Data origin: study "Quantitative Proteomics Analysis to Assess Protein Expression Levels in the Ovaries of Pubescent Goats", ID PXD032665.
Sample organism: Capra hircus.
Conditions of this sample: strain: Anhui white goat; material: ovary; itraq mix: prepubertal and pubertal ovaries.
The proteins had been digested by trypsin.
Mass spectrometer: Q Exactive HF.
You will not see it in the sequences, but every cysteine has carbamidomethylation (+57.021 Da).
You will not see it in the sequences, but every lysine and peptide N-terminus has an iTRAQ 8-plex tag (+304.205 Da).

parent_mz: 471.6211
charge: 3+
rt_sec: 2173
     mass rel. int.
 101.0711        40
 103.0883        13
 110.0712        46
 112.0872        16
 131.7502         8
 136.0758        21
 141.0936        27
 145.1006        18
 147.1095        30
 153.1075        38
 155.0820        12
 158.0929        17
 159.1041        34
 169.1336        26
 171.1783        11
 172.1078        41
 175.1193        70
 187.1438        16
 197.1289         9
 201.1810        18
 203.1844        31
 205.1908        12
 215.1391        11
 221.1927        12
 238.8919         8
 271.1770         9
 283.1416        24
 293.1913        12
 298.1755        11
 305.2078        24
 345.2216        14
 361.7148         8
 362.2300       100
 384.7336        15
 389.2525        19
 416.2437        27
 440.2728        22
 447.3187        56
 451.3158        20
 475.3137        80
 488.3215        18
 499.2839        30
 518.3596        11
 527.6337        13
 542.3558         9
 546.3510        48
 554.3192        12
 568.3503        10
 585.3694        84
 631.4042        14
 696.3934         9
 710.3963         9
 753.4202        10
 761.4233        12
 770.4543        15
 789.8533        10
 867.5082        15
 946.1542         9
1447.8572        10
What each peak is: 101.07 is imm(Q), 112.09 is imm(R-NH3), 155.08 is int(PG), 158.09 is y1-NH3, 169.13 is int(PV-CO), 175.12 is y1, 187.14 is int(TL-CO), 197.13 is int(PV), 215.14 is int(TL), 271.18 is y2-NH3, 283.14 is int(PGQ), 293.19 is y5^2+, 298.18 is int(PVT), 362.23 is b1, 389.25 is y3, 447.32 is a2, 475.31 is b2, 488.32 is y4, 518.36 is a3, 546.35 is b3, 568.35 is y5-NH3, 585.37 is y5, 696.39 is y6-NH3, 753.42 is y7-NH3, 770.45 is y7, 867.51 is y8
Interpretation: GLAPGQPVTLR
Chance of being right: 0.99
Modifications: only the fixed ones
Molecular formula: C56[13C]7H109N18[15N]O17
Calculated monoisotopic mass: 1411.8454 Da
Precursor error: -2.8 ppm
Cleavages seen: 8 of 10
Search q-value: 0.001